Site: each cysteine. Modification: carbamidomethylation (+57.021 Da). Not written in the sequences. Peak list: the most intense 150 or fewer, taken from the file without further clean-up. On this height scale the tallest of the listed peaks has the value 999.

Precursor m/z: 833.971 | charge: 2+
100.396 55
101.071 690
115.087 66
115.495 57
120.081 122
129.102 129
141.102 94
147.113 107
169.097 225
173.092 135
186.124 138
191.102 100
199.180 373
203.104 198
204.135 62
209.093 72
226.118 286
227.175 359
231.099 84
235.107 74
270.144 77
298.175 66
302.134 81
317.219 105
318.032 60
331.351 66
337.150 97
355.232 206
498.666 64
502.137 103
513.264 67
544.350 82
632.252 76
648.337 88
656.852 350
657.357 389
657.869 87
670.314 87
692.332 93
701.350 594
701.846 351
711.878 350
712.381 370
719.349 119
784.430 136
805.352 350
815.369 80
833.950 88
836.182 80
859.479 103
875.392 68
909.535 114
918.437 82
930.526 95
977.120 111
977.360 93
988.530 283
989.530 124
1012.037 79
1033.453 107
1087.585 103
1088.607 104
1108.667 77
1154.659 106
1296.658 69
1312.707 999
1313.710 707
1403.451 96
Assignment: LLQPQVEESVLNLGK [very high, 99%]
Theoretical neutral mass: 1665.9301 Da | Intensity explained: 52% | Protein match: Nucleolar protein 56 (NOP56, O00567) | Taxon: Homo sapiens
Peak labels: y1 = 147.113; y2 = 204.135; y3 = 317.219; y5 = 544.350; y8 = 859.479; y9 = 988.530; y10 = 1087.585; y12 = 1312.707; y12++ = 656.852; b2 = 227.175; b3 = 355.232; y1-H2O = 129.102; y2-H2O = 186.124; y12-NH3++ = 648.337; y13-H2O++ = 711.878; y13-NH3++ = 712.381; a2 = 199.180; immonium Q = 101.071; y12++ isotope = 657.357; y9 isotope = 989.530; y12 isotope = 1313.710

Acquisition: Taxon: Homo sapiens. Sample details: method: Q Exactive, LC-MS/MS. The experiment used HCD for fragmentation.